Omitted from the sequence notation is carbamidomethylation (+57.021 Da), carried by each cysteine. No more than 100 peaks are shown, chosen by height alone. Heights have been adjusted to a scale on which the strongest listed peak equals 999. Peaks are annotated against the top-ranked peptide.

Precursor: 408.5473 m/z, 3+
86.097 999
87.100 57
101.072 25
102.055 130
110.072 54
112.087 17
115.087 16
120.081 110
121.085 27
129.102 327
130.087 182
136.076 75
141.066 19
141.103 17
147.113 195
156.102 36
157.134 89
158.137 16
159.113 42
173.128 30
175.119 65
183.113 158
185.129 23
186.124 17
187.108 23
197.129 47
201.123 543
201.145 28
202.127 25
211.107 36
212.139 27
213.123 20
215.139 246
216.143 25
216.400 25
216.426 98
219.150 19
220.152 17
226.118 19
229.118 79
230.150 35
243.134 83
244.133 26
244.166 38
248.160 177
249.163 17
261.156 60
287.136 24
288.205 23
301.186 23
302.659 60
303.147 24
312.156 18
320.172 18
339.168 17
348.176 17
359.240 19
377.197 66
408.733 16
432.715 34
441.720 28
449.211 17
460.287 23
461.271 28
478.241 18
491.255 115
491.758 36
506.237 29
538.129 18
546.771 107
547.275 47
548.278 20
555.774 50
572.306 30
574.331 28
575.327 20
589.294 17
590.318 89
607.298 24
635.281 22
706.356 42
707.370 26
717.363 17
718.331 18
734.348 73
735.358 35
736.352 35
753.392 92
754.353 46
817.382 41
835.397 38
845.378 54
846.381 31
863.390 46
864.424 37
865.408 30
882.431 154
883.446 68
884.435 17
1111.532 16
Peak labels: 147.113 y1, 248.160 y2, 753.392 y6, 882.431 y7, 441.720 y7(2+), 491.255 y8(2+), 555.774 y9(2+), 243.134 b2, 129.102 y1-H2O, 130.087 y1-NH3, 230.150 y2-H2O, 864.424 y7-H2O, 865.408 y7-NH3, 432.715 y7-H2O(2+), 546.771 y9-H2O(2+), 215.139 a2, 201.123 EV-CO internal, 211.107 EV-H2O internal, 229.118 EV internal, 320.172 YR internal, 449.211 EYR internal, 506.237 EYRG internal, 86.097 immonium L/I, 102.055 immonium E, 112.087 immonium R-NH3, 136.076 immonium Y, 87.100 immonium L/I iso1, 202.127 EV-CO internal iso1, 216.143 a2 iso1, 249.163 y2 iso1, 491.758 y8(2+) iso1, 547.275 y9-H2O(2+) iso1
Best candidate: IEVEYRGETK 0.99
Modified residues: none | Molecular formula: C53H86N14O19 | Monoisotopic mass: 1222.6194 Da | Error: +0.6 ppm | Explained intensity: 62% | Cleavages seen: 6 of 9 | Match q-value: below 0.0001 | Neutral mass: 1222.620 Da

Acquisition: The sample was taken from Echinococcus multilocularis. Conditions of this sample: material: metacestode vesicle tissue; method: nanoLC C18, Q Exactive, data-dependent label-free. For digestion, trypsin was used. Spectra were acquired by HCD fragmentation.